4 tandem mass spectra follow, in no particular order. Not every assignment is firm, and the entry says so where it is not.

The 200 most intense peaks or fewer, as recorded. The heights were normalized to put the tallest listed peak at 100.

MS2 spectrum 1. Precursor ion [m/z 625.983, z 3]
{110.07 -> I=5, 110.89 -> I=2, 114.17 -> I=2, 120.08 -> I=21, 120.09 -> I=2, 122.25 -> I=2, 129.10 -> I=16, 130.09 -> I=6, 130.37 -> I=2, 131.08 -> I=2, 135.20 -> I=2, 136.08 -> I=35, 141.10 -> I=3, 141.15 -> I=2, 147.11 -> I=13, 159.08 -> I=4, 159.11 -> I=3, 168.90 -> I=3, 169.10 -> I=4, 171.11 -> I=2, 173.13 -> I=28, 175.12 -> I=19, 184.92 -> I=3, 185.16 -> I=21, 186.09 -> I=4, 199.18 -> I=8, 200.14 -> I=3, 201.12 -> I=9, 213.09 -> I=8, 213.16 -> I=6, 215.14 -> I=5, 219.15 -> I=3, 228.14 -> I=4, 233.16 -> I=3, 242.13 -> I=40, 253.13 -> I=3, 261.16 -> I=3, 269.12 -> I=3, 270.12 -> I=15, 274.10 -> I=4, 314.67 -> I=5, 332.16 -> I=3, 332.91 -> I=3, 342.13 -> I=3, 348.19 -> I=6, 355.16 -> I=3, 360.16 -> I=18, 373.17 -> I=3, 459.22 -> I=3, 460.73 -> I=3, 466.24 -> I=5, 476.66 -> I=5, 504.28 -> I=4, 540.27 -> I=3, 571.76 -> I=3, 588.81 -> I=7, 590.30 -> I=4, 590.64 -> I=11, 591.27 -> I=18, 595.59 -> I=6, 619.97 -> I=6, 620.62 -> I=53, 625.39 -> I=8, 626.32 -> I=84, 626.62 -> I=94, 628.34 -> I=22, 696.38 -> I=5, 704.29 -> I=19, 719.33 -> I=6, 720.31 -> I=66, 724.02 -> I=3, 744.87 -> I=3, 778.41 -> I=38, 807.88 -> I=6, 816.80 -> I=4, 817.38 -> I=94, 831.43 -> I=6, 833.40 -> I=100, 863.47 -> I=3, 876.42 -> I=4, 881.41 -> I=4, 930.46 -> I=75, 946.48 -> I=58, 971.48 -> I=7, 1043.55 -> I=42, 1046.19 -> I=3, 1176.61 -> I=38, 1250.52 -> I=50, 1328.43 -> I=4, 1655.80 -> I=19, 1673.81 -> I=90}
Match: KM[Carbamidomethyl]EEEILLLEDQNSK (0.30); K[Carbamidomethyl]MEEEILLLEDQNSK (0.15); KME[Carbamidomethyl]EEILLLEDQNSK (0.10); KMEE[Carbamidomethyl]EILLLEDQNSK (0.10)
Too few site-determining ions to place the modification firmly.
Annotated peaks (top candidate): 129.10 is y1-H2O, 130.09 is y1-NH3, 147.11 is y1, 348.19 is y3, 459.22 is y4-NH3, 591.27 is y5, 619.97 is prec-H2O 3+, 704.29 is b5, 720.31 is y6, 817.38 is b6, 833.40 is y7, 930.46 is b7, 946.48 is y8, 1043.55 is b8

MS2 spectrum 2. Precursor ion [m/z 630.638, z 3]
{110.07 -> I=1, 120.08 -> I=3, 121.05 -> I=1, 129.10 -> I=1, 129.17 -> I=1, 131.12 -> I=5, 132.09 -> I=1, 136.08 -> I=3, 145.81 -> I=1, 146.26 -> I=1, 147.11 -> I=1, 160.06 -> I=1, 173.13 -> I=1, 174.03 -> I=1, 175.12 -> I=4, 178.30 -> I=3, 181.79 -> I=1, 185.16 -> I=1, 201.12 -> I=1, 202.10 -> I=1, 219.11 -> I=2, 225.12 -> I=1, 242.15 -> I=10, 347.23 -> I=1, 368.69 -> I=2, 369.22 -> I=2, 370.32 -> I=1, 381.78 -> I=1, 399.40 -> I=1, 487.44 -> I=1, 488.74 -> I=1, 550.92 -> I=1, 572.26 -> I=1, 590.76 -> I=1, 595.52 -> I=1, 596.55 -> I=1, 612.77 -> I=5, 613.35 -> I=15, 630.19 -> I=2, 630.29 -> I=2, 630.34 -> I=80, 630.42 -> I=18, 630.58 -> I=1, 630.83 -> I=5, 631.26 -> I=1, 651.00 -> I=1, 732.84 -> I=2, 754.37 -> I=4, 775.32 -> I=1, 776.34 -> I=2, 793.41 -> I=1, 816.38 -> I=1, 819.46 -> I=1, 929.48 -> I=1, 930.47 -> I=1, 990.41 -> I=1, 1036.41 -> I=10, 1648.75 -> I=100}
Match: LQPSSSPENSLDPFPPR and a sodium ion in place of a proton (+21.982 Da), position not fixed by the fragments (0.40)
Annotated peaks: 120.08 is immonium F, 173.13 is SL-CO internal, 175.12 is y1, 201.12 is SL internal, 225.12 is b2-NH3, 242.15 is b2, 369.22 is y3, 613.35 is y5, 732.84 is y13 2+, 1648.75 is y15

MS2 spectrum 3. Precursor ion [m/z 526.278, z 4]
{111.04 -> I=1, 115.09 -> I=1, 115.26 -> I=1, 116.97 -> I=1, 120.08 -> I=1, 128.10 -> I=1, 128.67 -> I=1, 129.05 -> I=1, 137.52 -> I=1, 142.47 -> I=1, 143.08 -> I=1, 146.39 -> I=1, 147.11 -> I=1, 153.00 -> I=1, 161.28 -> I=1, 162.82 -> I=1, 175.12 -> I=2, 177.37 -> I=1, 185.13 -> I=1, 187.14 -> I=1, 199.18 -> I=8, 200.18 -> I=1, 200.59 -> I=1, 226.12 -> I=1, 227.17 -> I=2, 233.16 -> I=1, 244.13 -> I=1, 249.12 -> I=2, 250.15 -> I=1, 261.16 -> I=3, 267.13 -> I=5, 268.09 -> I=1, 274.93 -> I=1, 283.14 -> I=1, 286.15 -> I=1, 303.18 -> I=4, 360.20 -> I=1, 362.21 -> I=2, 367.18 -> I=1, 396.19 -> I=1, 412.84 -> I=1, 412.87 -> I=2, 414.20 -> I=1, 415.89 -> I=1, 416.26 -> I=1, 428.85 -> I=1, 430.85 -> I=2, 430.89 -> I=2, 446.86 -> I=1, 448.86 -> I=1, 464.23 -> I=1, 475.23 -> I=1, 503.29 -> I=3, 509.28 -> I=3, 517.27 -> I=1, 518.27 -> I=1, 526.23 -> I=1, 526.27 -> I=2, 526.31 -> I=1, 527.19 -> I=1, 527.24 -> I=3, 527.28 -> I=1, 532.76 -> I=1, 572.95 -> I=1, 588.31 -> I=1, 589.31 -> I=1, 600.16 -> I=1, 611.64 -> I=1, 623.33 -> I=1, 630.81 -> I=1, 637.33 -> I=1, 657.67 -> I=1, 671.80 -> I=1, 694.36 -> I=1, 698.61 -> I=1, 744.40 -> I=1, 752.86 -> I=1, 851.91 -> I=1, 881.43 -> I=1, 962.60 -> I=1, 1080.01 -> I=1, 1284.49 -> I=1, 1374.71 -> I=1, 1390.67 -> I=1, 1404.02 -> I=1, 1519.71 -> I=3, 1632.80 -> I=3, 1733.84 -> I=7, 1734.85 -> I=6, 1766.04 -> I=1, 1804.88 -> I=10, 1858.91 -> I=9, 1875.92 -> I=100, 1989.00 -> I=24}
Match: IIAATIENAQPILQIDNAR, carrying a calcium ion in place of two protons (+37.947 Da) at an undetermined site (0.40)
Annotated peaks: 115.09 is AA-CO internal, 143.08 is AA internal, 175.12 is y1, 185.13 is IA internal, 199.18 is a2, 200.18 is a2 isotope, 226.12 is QP internal, 227.17 is b2, 244.13 is AAT internal, 360.20 is y3, 475.23 is y4, 588.31 is y5, 1519.71 is y13, 1632.80 is y14, 1733.84 is y15, 1734.85 is y15 isotope, 1804.88 is y16, 1858.91 is y17-NH3, 1875.92 is y17, 1989.00 is y18

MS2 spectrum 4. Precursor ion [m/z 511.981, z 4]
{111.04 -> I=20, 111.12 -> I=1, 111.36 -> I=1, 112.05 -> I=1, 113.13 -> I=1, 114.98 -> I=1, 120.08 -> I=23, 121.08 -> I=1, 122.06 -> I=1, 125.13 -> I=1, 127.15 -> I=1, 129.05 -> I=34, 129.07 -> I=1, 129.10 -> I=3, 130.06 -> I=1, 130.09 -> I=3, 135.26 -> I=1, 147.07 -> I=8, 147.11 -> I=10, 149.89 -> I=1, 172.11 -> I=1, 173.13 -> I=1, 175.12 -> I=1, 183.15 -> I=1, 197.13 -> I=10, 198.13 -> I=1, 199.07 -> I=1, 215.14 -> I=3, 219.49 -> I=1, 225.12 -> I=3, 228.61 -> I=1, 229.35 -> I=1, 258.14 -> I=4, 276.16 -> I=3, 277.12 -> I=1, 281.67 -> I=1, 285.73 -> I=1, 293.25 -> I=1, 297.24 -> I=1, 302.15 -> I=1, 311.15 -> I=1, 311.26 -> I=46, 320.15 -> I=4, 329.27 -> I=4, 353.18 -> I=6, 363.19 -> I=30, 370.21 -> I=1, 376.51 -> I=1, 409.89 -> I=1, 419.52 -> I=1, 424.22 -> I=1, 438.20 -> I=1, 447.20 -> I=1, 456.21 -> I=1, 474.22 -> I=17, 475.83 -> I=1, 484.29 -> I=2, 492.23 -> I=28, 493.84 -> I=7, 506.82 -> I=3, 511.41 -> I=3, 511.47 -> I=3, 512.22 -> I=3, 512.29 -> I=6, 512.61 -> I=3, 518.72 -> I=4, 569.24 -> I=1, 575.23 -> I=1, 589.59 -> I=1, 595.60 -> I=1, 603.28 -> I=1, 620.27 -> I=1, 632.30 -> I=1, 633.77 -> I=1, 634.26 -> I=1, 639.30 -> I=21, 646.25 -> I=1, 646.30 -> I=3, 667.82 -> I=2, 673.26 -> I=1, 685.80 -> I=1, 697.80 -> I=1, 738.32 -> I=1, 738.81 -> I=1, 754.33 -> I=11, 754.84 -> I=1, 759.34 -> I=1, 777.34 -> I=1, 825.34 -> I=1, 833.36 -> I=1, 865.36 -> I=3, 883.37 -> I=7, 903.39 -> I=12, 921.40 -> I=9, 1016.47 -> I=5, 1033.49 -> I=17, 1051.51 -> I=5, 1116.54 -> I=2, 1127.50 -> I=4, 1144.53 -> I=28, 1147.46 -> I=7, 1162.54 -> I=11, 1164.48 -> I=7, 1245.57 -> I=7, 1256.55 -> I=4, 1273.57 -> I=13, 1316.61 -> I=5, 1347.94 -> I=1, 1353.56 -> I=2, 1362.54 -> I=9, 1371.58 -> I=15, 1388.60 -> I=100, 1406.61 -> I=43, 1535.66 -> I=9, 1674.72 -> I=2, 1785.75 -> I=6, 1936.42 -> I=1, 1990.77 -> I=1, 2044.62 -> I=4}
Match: ELQAQIAELQEDFESEK plus a calcium ion in place of two protons (+37.947 Da), site not determined (0.90)
Annotated peaks: 120.08 is immonium F, 121.08 is immonium F isotope, 129.10 is y1-H2O, 130.09 is y1-NH3, 147.11 is y1, 215.14 is a2, 225.12 is b2-H2O, 258.14 is y2-H2O, 276.16 is y2, 277.12 is FE internal, 311.15 is y5-H2O 2+, 320.15 is y5 2+, 353.18 is b3-H2O, 363.19 is y3, 424.22 is b4-H2O, 474.22 is y4-H2O, 492.23 is y4, 639.30 is y5, 673.26 is y11-NH3 2+, 738.32 is y12 2+, 754.33 is y6, 865.36 is y7-H2O, 883.37 is y7, 903.39 is b8-H2O, 921.40 is b8, 1016.47 is b9-H2O, 1144.53 is b10-H2O, 1162.54 is b10, 1273.57 is b11-H2O, 1362.54 is y11, 1388.60 is b12-H2O, 1406.61 is b12, 1535.66 is b13-H2O, 1674.72 is y14, 1785.75 is y15-NH3

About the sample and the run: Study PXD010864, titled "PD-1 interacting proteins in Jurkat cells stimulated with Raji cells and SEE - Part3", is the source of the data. The sample was taken from Homo sapiens. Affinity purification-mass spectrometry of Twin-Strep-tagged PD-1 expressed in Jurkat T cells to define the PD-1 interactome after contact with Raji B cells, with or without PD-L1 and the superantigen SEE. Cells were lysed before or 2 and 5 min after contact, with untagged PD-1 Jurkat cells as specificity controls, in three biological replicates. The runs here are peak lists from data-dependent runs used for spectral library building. Protease used: trypsin. Mass spectrometer used: Orbitrap Fusion Lumos. Fragments with a clear isotope pattern were recalculated as singly charged ions.